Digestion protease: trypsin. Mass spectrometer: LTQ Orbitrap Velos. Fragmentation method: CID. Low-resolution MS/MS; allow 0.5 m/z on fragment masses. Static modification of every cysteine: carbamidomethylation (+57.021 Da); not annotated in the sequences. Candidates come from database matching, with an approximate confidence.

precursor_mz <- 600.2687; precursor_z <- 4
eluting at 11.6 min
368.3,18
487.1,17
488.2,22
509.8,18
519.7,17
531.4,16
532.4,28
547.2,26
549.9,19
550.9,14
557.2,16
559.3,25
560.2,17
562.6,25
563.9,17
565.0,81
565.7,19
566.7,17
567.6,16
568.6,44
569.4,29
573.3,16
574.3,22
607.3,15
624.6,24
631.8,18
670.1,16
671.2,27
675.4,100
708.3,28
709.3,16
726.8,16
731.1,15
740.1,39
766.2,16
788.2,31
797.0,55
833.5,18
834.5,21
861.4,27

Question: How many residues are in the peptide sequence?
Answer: It has 20 residues.

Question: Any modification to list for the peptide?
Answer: Yes, as follows: oxidation on M1, a heavy SILAC label on K13, a heavy SILAC label on K16 and a heavy SILAC label on R20.

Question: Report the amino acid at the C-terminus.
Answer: Arginine, R.

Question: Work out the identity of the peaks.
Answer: y11++ = 675.4 | y12++ = 740.1 | y13++ = 797.0 | y14++ = 861.4 | y5-NH3 = 607.3 | y4 or b4-NH3 = 488.2

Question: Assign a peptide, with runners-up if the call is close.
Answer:
#1 M(+15.99)QNDTAENETTEK(+8.01)EEK(+8.01)SESR(+10.01) [almost certain, 99%]

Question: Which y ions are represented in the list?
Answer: y11, y12, y13 and y14.

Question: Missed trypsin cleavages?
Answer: No, none.